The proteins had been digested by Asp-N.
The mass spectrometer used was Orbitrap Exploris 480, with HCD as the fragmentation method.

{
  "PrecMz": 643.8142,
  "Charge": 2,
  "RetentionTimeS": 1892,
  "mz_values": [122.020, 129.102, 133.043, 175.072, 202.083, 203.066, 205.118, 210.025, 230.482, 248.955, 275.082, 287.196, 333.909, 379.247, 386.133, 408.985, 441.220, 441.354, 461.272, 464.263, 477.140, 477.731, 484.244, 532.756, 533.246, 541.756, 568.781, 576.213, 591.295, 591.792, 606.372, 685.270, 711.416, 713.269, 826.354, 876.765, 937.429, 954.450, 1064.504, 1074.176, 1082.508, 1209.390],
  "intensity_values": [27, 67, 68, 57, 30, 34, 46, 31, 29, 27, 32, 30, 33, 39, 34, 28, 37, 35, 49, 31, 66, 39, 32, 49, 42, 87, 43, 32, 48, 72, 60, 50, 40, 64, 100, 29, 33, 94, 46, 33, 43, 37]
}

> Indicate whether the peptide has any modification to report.
Reportable modification: yes; carbamidomethylation on C3.

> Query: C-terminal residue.
Serine, written S.

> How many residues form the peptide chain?
Residues: 11.

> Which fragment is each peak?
{"205.118": "y2 +VS", "461.272": "y4 +KQ", "711.416": "y6 +HL", "203.066": "b2 +DS", "477.140": "b4 +C[Carbamidomethyl]N", "576.213": "b5 +V", "713.269": "b6 +H", "826.354": "b7 +L", "954.450": "b8 +K", "477.731": "b8 2+", "1082.508": "b9 +Q", "541.756": "b9 2+", "591.295": "b10 2+ +V", "937.429": "b8-NH3", "1064.504": "b9-H2O", "532.756": "b9-H2O 2+", "533.246": "b9-NH3 2+", "175.072": "a2", "685.270": "a6", "275.082": "int(C[Carbamidomethyl]N)", "379.247": "int(HLK)", "464.263": "int(NVHL)", "133.043": "C(cam) immonium"}

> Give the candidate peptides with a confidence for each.
DSC[Carbamidomethyl]NVHLKQVS
Confidence: almost certain, 99%

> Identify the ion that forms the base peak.
m/z 826.354 is assigned as b7, that is, the first 7 residues (DSCNVHL), charge 1+.

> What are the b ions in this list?
b2, b4, b5, b6, b7, b8, b9 and b10.